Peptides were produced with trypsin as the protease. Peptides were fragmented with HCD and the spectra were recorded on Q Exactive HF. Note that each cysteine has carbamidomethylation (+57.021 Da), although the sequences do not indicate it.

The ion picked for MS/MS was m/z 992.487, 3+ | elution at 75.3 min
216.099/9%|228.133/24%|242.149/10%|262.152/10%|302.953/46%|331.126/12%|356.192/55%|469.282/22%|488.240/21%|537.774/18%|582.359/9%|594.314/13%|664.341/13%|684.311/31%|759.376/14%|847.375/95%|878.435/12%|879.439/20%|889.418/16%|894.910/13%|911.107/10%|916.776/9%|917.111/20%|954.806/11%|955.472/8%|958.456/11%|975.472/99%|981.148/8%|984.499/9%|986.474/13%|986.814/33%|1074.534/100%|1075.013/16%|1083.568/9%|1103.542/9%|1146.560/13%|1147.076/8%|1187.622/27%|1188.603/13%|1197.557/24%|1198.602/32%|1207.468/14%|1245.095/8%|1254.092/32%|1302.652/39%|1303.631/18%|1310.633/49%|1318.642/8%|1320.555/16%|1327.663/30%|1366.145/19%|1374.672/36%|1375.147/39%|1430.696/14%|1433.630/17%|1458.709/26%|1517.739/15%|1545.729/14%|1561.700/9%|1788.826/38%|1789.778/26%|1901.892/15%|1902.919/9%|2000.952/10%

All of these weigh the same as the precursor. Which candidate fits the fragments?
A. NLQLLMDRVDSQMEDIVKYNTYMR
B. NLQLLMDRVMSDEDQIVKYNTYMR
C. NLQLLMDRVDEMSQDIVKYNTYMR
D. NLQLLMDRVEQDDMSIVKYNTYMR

(C)
Matched b and y ions: 24 for A, 23 for B, 30 for C and 21 for D.

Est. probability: 99%
Peak identities: {"internal SQ": 216.099, "b2": 228.133, "internal LQ": 242.149, "internal SQD": 331.126, "b3": 356.192, "b4": 469.282, "y7 2+": 488.240, "y8 2+": 537.774, "b5": 582.359, "y9 2+": 594.314, "b11 2+": 664.341, "y5": 684.311, "y12 2+": 759.376, "y6": 847.375, "y14 2+": 889.418, "b15 2+": 894.910, "y22 3+": 916.776, "y22 3+ M+1": 917.111, "y7-NH3": 958.456, "y7": 975.472, "parent-H2O 3+": 986.474, "parent-NH3 3+": 986.814, "y8": 1074.534, "b19 2+": 1146.560, "y9": 1187.622, "y19 2+": 1197.557, "b21-H2O 2+": 1245.095, "y20 2+": 1254.092, "y10": 1302.652, "y21 2+": 1310.633, "b11": 1327.663, "y22-NH3 2+": 1366.145, "y22 2+": 1374.672, "y11": 1430.696, "b12": 1458.709, "y12": 1517.739, "b13": 1545.729, "b15": 1788.826, "b16": 1901.892, "b17": 2000.952}